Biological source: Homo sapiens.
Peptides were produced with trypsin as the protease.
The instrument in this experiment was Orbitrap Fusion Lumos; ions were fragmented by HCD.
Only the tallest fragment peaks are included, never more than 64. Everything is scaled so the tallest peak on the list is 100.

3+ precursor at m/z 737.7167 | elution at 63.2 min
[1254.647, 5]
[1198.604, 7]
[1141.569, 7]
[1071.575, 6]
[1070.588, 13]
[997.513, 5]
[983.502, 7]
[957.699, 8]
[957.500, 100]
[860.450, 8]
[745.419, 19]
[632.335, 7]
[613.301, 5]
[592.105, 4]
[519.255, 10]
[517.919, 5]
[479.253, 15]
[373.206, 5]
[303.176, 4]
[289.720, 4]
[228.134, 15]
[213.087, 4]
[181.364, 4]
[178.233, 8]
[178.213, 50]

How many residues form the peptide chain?
A total of 18 residues.

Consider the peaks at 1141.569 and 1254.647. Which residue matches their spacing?
The two peaks differ by 113.078; this matches leucine or isoleucine (L/I), residue mass 113.084.

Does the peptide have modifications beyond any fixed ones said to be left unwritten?
Yes; a diglycine remnant of ubiquitin on K7.

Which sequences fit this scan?
VQQEQSK[GG]AQLPDLLSEQR (almost certain, 99%)

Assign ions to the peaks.
y8 at 957.500; y6 at 745.419; b2 at 228.134; y8^2+ at 479.253; y9 at 1070.588; y4 at 519.255; y7 at 860.450; y16-H2O^2+ at 983.502; y5 at 632.335; b9 at 1141.569; y6^2+ at 373.206; b5 at 613.301; b10 at 1254.647; PD internal at 213.087; y2 at 303.176

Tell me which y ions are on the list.
y2, y4, y5, y6, y7, y8 and y9.

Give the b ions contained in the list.
b2, b5, b9 and b10.